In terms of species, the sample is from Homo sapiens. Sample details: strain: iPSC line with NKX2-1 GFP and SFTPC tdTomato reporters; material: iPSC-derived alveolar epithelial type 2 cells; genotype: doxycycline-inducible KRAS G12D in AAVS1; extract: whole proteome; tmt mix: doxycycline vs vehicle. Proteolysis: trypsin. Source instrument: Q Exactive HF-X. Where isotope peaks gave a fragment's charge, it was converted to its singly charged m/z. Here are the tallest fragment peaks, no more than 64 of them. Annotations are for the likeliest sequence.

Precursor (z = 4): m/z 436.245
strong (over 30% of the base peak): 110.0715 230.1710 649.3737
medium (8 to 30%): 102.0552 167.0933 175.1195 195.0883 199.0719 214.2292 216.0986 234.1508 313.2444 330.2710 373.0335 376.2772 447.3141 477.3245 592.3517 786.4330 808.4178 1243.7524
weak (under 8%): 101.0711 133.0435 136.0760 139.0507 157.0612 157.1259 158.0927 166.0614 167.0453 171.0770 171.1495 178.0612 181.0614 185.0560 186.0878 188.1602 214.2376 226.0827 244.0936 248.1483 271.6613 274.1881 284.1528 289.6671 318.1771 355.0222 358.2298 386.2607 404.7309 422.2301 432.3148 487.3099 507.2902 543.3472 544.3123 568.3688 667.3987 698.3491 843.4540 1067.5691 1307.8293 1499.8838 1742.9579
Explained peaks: 101.0711 immonium Q; 102.0552 immonium E; 110.0715 immonium H; 216.0986 a2; 226.0827 b2-18; 230.1710 tag ion; 244.0936 b2; 376.2772 y1; 422.2301 y6^2; 477.3245 y2; 543.3472 int K(+229.16)GQ; 592.3517 y3; 649.3737 y4; 786.4330 b5; 843.4540 y6; 1067.5691 y8-17
Sequence: NEK(+229.16)GQLGHGDTK(+229.16) - near certain
Chemical formula: C68[13C]8H126N20[15N]2O24
Theoretical neutral mass: 1740.9524 Da
Share of listed intensity explained: 53%
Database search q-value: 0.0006
From protein: Protein RCC2 (RCC2, Q9P258)